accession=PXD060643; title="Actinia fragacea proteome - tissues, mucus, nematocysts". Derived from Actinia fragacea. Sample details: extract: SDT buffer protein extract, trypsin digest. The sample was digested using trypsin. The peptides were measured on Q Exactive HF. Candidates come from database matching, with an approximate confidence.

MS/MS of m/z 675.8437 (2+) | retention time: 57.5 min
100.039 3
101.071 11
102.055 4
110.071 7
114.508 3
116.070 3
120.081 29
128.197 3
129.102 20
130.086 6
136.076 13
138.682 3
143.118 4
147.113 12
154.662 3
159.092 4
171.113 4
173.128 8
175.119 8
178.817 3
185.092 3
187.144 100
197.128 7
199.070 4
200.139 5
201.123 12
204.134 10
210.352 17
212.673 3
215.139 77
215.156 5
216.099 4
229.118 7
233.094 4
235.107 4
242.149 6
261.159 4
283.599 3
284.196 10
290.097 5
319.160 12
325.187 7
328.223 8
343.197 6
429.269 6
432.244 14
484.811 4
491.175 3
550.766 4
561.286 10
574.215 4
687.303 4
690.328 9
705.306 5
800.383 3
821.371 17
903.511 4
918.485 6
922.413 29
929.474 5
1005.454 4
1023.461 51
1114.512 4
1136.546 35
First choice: TLITTMEELDGK - confident
Mods: none; Chemical formula: C57H99N13O22S; Mass error: -1.5 ppm; Bond coverage: 10 of 11; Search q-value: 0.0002; Protein: Biogenesis of lysosome-related organelles complex 1 subunit 2-like (LOC116300402, A0A6P8I9C3); Residues: 114-125; Observed mass: 1349.673 Da; Residues the ladder does not order: T1-L2
Peak identities:
102.055  imm E
129.102  y1-H2O
130.086  y1-NH3
147.113  y1
187.144  a2
197.128  b2-H2O
201.123  internal LD-CO
204.134  y2
215.139  b2
229.118  internal LD
233.094  internal TM
319.160  y3
328.223  b3
429.269  b4
432.244  y4
491.175  internal TMEE
561.286  y5
690.328  y6
821.371  y7
922.413  y8
1005.454  y9-H2O
1023.461  y9
1136.546  y10